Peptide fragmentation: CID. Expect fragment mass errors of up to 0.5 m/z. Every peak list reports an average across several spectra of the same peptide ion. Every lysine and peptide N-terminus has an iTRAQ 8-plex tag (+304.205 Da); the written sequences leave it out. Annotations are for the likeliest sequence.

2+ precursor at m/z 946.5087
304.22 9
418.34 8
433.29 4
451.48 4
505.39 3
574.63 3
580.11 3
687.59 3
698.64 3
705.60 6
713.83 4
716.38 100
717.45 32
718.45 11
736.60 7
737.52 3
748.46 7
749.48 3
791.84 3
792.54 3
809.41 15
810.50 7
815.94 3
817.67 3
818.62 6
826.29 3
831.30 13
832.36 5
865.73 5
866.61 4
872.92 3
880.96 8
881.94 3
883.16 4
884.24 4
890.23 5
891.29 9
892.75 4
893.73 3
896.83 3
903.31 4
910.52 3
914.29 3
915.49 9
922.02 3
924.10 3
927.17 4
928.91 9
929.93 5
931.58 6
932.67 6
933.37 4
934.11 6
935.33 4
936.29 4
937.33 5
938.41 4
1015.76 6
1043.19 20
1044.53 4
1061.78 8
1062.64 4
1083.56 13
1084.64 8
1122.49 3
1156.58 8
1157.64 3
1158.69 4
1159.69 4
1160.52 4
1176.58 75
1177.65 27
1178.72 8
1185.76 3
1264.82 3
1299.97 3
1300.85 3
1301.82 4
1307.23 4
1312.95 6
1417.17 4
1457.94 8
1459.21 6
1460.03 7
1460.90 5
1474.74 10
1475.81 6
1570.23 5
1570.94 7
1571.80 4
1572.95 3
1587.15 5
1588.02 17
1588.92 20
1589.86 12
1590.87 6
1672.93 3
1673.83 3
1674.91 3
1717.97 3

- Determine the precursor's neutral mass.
  Neutral mass: 1891.003 Da; formula: (m/z − 1.00728) × 2.

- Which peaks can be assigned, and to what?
  y2 at 304.22; y6 at 716.38; y7 at 831.30; y13 at 1474.74; b1 at 418.34; b2 at 505.39; b4 at 705.60; b5 at 818.62; b7 at 1061.78; b8 at 1176.58; b11 at 1457.94; b12 at 1588.92; b13 at 1717.97; b4-H2O at 687.59; b6-NH3 at 915.49; b7-NH3 at 1044.53; b8-H2O at 1158.69; b8-NH3 at 1159.69; b12-H2O at 1570.94; y6 M+1 at 717.45; y7 M+1 at 832.36; b7 M+1 at 1062.64; b8-NH3 M+1 at 1160.52; b8 M+1 at 1177.65; y13 M+1 at 1475.81; b12 M+1 at 1589.86

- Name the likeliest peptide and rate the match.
  1. LSSLLNEDPAIMER, 99%

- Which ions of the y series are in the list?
  y2, y6, y7 and y13.